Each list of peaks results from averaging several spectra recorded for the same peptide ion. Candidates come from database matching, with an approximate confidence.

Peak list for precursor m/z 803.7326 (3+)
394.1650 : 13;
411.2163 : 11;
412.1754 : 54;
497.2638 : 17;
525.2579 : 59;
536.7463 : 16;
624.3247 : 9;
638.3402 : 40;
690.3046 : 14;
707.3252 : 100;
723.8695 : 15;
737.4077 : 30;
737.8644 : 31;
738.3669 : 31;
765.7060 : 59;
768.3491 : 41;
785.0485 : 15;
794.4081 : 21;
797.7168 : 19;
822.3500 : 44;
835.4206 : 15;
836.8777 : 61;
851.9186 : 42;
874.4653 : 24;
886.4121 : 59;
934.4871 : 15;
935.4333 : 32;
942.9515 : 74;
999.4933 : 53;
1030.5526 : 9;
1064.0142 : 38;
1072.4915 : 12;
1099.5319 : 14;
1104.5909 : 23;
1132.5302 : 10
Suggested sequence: GGPAEIIVHGVSGYHIDPYQGDK, 0.99
Modified residues: none
Cleavages seen: 13 of 22
Source protein: Sucrose synthase 2 (SUS1, P49036)
Protein positions: 700-722
Protein's organism: Zea mays
Order not shown by the fragments: G10-V11, S12-Y14, P18-K23
Matched peaks: {"707.33": "y6", "942.95": "y17(2+)", "836.88": "y15(2+)", "525.26": "b6", "886.41": "y16(2+)", "765.71": "y21(3+)", "412.18": "b5", "999.49": "y18(2+)", "822.35": "y7", "851.92": "b17(2+)", "768.35": "y14(2+)", "638.34": "b7", "1064.01": "y19(2+)", "935.43": "y8", "738.37": "b15(2+) 13C", "737.86": "b15(2+)", "737.41": "b8", "874.47": "b9", "794.41": "b16(2+)", "797.72": "precursor-H2O(3+)", "497.26": "a6", "536.75": "y9(2+)", "690.30": "y12(2+)", "1099.53": "y20(2+)", "394.17": "b5-H2O", "1072.49": "y9", "411.22": "internal-PAEI", "1030.55": "b11"}

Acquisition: The origin of the sample is Zea mays. The peptide ions were fragmented by CID.